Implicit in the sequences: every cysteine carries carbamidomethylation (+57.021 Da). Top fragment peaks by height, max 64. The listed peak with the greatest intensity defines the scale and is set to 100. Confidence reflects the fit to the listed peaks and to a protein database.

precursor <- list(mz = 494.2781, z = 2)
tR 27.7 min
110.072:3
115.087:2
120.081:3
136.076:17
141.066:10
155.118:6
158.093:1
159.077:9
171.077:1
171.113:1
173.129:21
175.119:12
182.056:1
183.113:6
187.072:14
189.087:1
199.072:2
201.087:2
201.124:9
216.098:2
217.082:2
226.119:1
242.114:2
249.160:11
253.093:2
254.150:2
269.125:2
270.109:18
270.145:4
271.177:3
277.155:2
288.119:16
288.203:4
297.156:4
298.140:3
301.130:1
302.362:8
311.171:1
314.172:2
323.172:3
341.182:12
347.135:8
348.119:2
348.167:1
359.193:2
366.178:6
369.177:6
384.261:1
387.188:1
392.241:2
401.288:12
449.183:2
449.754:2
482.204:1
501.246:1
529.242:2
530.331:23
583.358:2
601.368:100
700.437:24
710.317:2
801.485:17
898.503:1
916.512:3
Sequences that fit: {"ADTVAEILR": 0.99}
Molecular formula: C42H74N12O15; Calculated mass: 986.5397 Da; Mass error: +2.0 ppm; Cleavages seen: 8 of 8; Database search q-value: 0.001
Ion assignments:
601.37	y5
700.44	y6
530.33	y4
173.13	internal-TV-CO
270.11	b3-H2O
801.49	y7
288.12	b3
187.07	b2
175.12	y1
401.29	y3
159.08	a2
201.12	internal-TV
369.18	b4-H2O
183.11	internal-TV-H2O
288.20	y2
916.51	y8
271.18	y2-NH3
314.17	internal-AEI
217.08	internal-DT
201.09	internal-AE
199.07	internal-DT-H2O
359.19	a4
449.75	y8-H2O 2+
392.24	y7-H2O 2+
583.36	y5-H2O
171.11	internal-VA
898.50	y8-H2O
158.09	y1-NH3
387.19	b4
189.09	internal-DT-CO
384.26	y3-NH3

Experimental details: The sample was taken from Legionella pneumophila. Digestion of the proteins employed trypsin. Spectra were recorded on Q Exactive using HCD fragmentation.